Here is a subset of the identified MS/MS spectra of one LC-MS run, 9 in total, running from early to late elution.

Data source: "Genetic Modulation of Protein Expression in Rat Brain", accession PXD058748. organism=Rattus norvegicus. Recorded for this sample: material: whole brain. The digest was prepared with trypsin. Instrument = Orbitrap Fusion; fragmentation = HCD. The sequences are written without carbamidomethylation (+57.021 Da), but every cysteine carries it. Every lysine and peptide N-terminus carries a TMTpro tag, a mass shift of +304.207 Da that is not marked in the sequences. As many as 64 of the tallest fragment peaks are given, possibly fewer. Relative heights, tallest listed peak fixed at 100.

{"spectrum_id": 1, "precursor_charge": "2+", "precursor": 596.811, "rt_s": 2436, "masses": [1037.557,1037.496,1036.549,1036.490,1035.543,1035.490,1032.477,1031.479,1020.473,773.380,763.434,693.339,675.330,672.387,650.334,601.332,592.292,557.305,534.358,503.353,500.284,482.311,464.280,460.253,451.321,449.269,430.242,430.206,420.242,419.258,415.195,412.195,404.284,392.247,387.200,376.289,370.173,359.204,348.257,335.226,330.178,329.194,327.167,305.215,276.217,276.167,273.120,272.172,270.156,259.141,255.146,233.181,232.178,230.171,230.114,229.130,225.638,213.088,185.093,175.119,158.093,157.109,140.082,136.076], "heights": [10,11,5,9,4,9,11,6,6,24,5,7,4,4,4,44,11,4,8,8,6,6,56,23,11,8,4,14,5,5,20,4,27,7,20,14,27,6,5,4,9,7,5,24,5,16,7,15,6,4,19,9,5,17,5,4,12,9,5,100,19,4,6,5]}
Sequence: DGDTLPDR, near certain
Modifications: only the fixed ones | Cleavages seen: 5 of 7 | Precursor neutral mass: 1191.607 Da
Peak assignments: 175.119 = y1, 601.332 = y5, 370.173 = y3-NH3, 773.380 = y7, 305.215 = intact tag, 387.200 = y3, 158.093 = y1-NH3, 592.292 = b3, 449.269 = a2, 693.339 = b4, 392.247 = a1, 273.120 = y2-NH3, 500.284 = y4, 420.242 = b1, 157.109 = y1-H2O, 675.330 = b4-H2O

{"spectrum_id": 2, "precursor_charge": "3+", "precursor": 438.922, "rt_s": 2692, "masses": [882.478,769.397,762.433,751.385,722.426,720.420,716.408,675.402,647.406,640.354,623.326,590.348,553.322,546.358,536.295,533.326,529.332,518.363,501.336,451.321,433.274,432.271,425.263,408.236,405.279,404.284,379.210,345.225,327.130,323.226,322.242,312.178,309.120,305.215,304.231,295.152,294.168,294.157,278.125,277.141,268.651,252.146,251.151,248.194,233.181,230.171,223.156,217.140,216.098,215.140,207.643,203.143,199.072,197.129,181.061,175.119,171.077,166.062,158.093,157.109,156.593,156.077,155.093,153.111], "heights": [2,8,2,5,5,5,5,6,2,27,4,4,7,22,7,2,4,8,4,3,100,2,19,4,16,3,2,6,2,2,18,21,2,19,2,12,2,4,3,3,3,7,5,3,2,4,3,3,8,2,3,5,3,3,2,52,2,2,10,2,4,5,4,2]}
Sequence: QLESQLHR, near certain
Modifications: only the fixed ones | Cleavages seen: 7 of 7 | Precursor neutral mass: 1313.744 Da
Peak assignments: 433.274 = b1, 175.119 = y1, 640.354 = y5, 546.358 = b2, 312.178 = y2, 305.215 = intact tag, 425.263 = y3, 405.279 = a1, 295.152 = y2-NH3, 158.093 = y1-NH3, 216.098 = internal SQ, 769.397 = y6, 518.363 = a2, 536.295 = y4-NH3, 553.322 = y4, 675.402 = b3, 751.385 = y6-H2O, 251.151 = internal LH, 529.332 = b2-NH3, 623.326 = y5-NH3, 408.236 = y3-NH3, 156.593 = y2(2+), 223.156 = internal LH-CO, 268.651 = y4-NH3(2+), 647.406 = a3, 294.168 = y2-H2O, 157.109 = y1-H2O, 762.433 = b4, 379.210 = internal QLH, 882.478 = y7

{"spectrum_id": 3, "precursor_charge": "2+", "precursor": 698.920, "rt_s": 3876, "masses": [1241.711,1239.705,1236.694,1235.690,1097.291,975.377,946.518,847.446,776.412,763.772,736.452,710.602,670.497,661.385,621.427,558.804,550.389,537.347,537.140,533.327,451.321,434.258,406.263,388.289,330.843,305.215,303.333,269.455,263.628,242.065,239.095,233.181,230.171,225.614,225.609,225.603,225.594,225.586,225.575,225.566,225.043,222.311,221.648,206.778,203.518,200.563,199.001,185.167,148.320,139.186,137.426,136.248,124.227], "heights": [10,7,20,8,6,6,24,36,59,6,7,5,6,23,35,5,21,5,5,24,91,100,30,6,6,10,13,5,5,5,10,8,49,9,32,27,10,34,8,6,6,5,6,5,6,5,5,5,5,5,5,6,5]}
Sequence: EVQDAVK, very likely
Modifications: only the fixed ones | Cleavages seen: 6 of 6 | Protein: Adhesion G protein-coupled receptor B1 (Adgrb1, C0HL12) | Protein positions: 1186-1192 | Precursor neutral mass: 1395.825 Da
Peak assignments: 434.258 = b1, 451.321 = y1, 776.412 = b4, 847.446 = b5, 621.427 = y3, 406.263 = a1, 533.327 = b2, 946.518 = b6, 661.385 = b3, 550.389 = y2, 305.215 = intact tag, 736.452 = y4

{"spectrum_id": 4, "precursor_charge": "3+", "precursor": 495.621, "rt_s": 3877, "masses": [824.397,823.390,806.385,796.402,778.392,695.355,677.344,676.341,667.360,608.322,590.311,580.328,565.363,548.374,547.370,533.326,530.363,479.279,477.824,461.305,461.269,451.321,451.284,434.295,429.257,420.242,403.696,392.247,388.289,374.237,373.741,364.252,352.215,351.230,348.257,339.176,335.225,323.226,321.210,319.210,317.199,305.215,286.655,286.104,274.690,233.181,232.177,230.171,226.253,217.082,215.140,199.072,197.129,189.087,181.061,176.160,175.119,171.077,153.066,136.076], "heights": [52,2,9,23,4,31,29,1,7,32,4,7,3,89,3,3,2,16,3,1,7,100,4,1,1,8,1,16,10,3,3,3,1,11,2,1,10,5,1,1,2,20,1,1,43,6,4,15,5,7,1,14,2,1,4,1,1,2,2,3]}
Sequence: SSESELPK, near certain
Modifications: only the fixed ones | Cleavages seen: 7 of 7 | Precursor neutral mass: 1483.841 Da
Peak assignments: 451.321 = y1, 548.374 = y2, 824.397 = b5, 274.690 = y2(2+), 608.322 = b3, 695.355 = b4, 677.344 = b4-H2O, 796.402 = a5, 305.215 = intact tag, 479.279 = b2, 392.247 = b1, 199.072 = internal SE-H2O, 806.385 = b5-H2O, 667.360 = a4, 217.082 = internal SE, 580.328 = a3, 461.269 = b2-H2O, 451.284 = a2, 590.311 = b3-H2O, 364.252 = a1, 530.363 = y2-H2O, 189.087 = internal SE-CO, 434.295 = y1-NH3

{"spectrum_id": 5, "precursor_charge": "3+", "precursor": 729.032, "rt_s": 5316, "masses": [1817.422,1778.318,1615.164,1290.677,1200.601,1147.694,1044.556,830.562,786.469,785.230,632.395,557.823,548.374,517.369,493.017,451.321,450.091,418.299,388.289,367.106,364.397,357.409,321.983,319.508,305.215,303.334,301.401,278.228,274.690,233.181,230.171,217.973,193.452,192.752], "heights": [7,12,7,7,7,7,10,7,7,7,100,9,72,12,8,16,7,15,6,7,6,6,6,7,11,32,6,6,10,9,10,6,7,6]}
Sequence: LVDPGEECDCGTPK, near certain
Modifications: only the fixed ones | Cleavages seen: 7 of 13 | Protein: ADAM metallopeptidase domain 9 (Adam9, A0ABK0LPS1) | Protein positions: 421-434 | Precursor neutral mass: 2184.074 Da
Peak assignments: 632.395 = b3, 548.374 = y2, 451.321 = y1, 418.299 = b1, 517.369 = b2, 305.215 = intact tag, 1044.556 = b7, 274.690 = y2(2+), 786.469 = b5

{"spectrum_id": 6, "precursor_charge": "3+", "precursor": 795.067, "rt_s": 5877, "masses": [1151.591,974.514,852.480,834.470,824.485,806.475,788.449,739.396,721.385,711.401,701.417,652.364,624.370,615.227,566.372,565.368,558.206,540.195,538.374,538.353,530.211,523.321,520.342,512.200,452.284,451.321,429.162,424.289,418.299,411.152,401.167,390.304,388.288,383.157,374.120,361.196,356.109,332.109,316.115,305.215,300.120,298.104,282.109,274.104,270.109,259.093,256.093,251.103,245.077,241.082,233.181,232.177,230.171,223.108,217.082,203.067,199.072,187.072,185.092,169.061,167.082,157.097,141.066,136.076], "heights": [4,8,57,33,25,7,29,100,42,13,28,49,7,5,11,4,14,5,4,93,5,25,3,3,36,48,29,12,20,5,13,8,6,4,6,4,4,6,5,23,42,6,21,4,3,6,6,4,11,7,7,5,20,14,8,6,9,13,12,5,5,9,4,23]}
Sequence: FAESLPSDEEGESYSK, near certain
Modifications: only the fixed ones | Cleavages seen: 11 of 15 | Protein: Proenkephalin-A (Penk, P04094) | Protein positions: 239-254 | Precursor neutral mass: 2382.179 Da
Peak assignments: 739.396 = b4, 538.353 = y2, 852.480 = b5, 652.364 = b3, 451.321 = y1, 300.120 = internal PSD, 721.385 = b4-H2O, 452.284 = b1, 834.470 = b5-H2O, 788.449 = y4, 429.162 = internal PSDE, 701.417 = y3, 523.321 = b2, 824.485 = a5, 305.215 = intact tag, 136.076 = immonium Y, 282.109 = internal PSD-H2O, 558.206 = internal PSDEE, 223.108 = internal SY-CO, 711.401 = a4, 187.072 = internal EG, 185.092 = internal PS, 424.289 = a1, 245.077 = internal DE, 157.097 = internal PS-CO, 199.072 = internal ES-H2O, 974.514 = y6, 217.082 = internal ES, 624.370 = a3, 241.082 = internal EE-H2O, 374.120 = internal DEE, 298.104 = internal EEG-H2O, 259.093 = internal EE, 203.067 = internal SD, 256.093 = internal GES-H2O, 332.109 = internal SDE, 169.061 = internal EG-H2O, 615.227 = internal PSDEEG, 167.082 = internal PS-H2O, 316.115 = internal EEG, 1151.591 = b8, 274.104 = internal GES, 251.103 = internal SY, 356.109 = internal DEE-H2O, 520.342 = y2-H2O

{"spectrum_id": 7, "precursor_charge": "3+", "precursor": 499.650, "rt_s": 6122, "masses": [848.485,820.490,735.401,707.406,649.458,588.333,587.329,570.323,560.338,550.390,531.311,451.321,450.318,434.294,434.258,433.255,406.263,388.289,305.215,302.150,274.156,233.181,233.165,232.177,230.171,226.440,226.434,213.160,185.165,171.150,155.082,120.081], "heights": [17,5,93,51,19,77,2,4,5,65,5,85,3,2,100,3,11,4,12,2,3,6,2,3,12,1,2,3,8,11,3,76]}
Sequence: EPGFIVVK, near certain
Modifications: only the fixed ones | Cleavages seen: 7 of 7 | Protein: Oxidation resistance protein 1 (Oxr1, Q4V8B0) | Protein positions: 617-624 | Precursor neutral mass: 1495.928 Da
Peak assignments: 434.258 = b1, 735.401 = b4, 451.321 = y1, 588.333 = b3, 120.081 = immonium F, 550.390 = y2, 707.406 = a4, 649.458 = y3, 848.485 = b5, 305.215 = intact tag, 406.263 = a1, 185.165 = internal IV-CO, 560.338 = a3, 820.490 = a5, 531.311 = b2, 570.323 = b3-H2O, 155.082 = internal PG, 213.160 = internal IV, 302.150 = internal PGF, 434.294 = y1-NH3

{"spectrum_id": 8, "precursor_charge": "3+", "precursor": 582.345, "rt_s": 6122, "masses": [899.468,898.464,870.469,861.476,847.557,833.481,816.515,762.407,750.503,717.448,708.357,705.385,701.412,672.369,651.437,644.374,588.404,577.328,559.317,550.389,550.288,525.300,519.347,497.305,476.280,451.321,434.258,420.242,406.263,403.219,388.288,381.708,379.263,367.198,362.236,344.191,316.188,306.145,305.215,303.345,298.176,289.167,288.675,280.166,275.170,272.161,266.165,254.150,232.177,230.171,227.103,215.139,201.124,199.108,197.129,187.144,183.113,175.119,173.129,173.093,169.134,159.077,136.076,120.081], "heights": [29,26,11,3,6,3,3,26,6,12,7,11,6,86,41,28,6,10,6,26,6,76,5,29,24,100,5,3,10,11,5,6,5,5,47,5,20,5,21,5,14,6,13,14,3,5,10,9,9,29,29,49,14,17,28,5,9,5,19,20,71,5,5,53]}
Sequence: GYFPEPVTVK, near certain
Modifications: only the fixed ones | Cleavages seen: 8 of 9 | Protein: Ig gamma-2C chain C region (P20762) | Protein positions: 31-40 | Precursor neutral mass: 1744.013 Da
Peak assignments: 451.321 = y1, 672.369 = b3, 525.300 = b2, 169.134 = internal PV-CO, 120.081 = immonium F, 362.236 = b1, 651.437 = y3, 497.305 = a2, 227.103 = internal PE, 899.468 = b5 13C, 644.374 = a3, 197.129 = internal PV, 550.389 = y2, 898.464 = b5, 305.215 = intact tag, 173.129 = internal VT-CO, 199.108 = internal PE-CO, 298.176 = internal PVT, 201.124 = internal VT, 280.166 = internal PVT-H2O, 870.469 = a5, 183.113 = internal VT-H2O, 750.503 = y4, 847.557 = y5, 136.076 = immonium Y

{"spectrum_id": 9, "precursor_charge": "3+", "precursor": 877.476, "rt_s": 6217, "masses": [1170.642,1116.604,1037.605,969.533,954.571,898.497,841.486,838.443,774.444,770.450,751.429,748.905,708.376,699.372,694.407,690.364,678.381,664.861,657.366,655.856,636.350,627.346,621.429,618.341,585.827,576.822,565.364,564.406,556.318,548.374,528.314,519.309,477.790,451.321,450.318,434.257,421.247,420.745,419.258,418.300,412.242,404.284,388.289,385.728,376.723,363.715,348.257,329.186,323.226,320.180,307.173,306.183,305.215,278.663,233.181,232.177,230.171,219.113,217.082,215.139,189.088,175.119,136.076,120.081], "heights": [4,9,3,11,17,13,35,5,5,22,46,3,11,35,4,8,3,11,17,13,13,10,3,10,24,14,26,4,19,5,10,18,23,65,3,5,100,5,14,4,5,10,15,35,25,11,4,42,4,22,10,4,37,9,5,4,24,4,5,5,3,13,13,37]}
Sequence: NHTLALTDTGSVFAFGENK, near certain
Modifications: only the fixed ones | Cleavages seen: 18 of 18 | Protein: Protein RCC2 (Rcc2, F1LVV4) | Protein positions: 210-228 | Precursor neutral mass: 2629.406 Da
Peak assignments: 421.247 = b5(2+), 451.321 = y1, 751.429 = y4, 329.186 = b3(2+), 120.081 = immonium F, 305.215 = intact tag, 841.486 = b5, 699.372 = b11-H2O(2+), 385.728 = b4(2+), 565.364 = y2, 376.723 = b4-H2O(2+), 585.827 = b8(2+), 477.790 = b6(2+), 770.450 = b4, 320.180 = b3-H2O(2+), 556.318 = b2, 519.309 = b7-H2O(2+), 657.366 = b3, 954.571 = b6, 419.258 = b1, 576.822 = b8-H2O(2+), 636.350 = b9(2+), 898.497 = y5, 655.856 = b10-H2O(2+), 969.533 = y6, 708.376 = b11(2+), 664.861 = b10(2+), 528.314 = b7(2+), 627.346 = b9-H2O(2+), 278.663 = b2(2+), 1116.604 = y7, 412.242 = b5-H2O(2+), 217.082 = internal TD, 215.139 = internal TL, 694.407 = y3, 219.113 = internal FA, 1170.642 = b8, 1037.605 = b7-H2O, 748.905 = b12-H2O(2+), 189.088 = internal TD-CO